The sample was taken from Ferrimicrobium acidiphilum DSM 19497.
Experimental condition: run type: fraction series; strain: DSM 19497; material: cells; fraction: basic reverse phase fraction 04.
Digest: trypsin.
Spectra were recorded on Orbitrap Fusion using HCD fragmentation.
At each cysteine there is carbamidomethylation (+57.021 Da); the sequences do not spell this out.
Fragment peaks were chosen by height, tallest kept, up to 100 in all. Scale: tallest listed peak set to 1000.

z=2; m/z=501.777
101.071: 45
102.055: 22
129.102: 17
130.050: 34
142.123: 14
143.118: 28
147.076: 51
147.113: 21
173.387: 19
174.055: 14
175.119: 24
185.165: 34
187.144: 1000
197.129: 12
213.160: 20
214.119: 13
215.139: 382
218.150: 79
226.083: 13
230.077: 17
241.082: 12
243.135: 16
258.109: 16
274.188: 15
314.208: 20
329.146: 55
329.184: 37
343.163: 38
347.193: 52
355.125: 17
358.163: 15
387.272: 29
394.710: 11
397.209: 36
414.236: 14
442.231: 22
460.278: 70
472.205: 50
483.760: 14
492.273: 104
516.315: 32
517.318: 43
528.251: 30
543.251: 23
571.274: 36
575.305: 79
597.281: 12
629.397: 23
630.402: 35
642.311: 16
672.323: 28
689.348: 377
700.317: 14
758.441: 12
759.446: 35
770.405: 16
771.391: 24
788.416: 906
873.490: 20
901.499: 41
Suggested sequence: TLVNDLQ(+0.98)AK 99%
PTMs: deamidation on Q7 | Formula: C43H75N11O16 | Share of listed intensity explained: 80% | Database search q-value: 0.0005 | Protein match: Membrane transport protein mmpL8 (mmpL8, A0A0D8FY34) | Protein positions: 138-146 | Taxon: Ferrimicrobium acidiphilum | Precursor neutral mass: 1001.539 Da
Explained peaks:
y1-H2O: 129.102
y1: 147.113
internal LV-CO: 185.165
a2: 187.144
b2-H2O: 197.129
internal LV: 213.160
internal VN: 214.119
b2: 215.139
y2: 218.150
internal ND: 230.077
internal LQ(+0.98): 243.135
b3: 314.208
internal VND: 329.146
y3-H2O: 329.184
internal NDL: 343.163
y3: 347.193
internal DLQ(+0.98): 358.163
y7^2: 394.710
internal LVND: 442.231
y4: 460.278
internal NDLQ(+0.98): 472.205
y5: 575.305
y6-NH3: 672.323
y6: 689.348
y7-H2O: 770.405
y7-NH3: 771.391
y7: 788.416
y8: 901.499